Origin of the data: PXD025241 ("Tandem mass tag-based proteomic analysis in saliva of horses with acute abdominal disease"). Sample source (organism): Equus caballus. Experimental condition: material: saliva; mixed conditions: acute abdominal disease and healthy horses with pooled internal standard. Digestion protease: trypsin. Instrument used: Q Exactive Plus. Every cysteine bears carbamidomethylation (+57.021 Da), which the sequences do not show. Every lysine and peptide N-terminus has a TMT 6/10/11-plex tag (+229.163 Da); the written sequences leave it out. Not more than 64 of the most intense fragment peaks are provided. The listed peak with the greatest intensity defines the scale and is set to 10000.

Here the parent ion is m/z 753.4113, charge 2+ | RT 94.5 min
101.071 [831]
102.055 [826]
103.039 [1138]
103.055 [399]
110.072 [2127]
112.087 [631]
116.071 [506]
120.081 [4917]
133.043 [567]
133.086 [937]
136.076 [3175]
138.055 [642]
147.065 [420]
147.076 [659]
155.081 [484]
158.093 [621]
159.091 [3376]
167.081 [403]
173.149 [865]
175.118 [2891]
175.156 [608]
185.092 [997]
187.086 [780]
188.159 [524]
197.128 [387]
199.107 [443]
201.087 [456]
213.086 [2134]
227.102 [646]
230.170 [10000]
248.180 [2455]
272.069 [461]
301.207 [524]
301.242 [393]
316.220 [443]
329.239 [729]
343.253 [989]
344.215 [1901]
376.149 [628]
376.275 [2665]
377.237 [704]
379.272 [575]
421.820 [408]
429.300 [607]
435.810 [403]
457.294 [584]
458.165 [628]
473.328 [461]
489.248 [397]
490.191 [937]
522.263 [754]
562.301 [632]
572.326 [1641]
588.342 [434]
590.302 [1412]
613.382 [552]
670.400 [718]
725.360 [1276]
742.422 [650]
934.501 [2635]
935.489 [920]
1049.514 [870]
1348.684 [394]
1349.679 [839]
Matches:
1) NIN[Deamidated]GIIEAFER (confident)
Theoretical neutral mass: 1504.8088 Da
Mass error: -0.5 ppm
Intensity explained: 40%
Bond coverage: 6 of 10
Protein match: Cornulin (CRNN, A0A9L0SJ74)
Taxon: Equus caballus
Precursor neutral mass: 1504.808 Da
Labelled peaks:
102.055  E immonium
112.087  R-17 immonium
120.081  F immonium
158.093  y1-17
175.118  y1
230.170  cleaved tag
316.220  a1
344.215  b1
429.300  a2
457.294  b2
522.263  y4
572.326  b3
742.422  b5
934.501  y8
1049.514  y9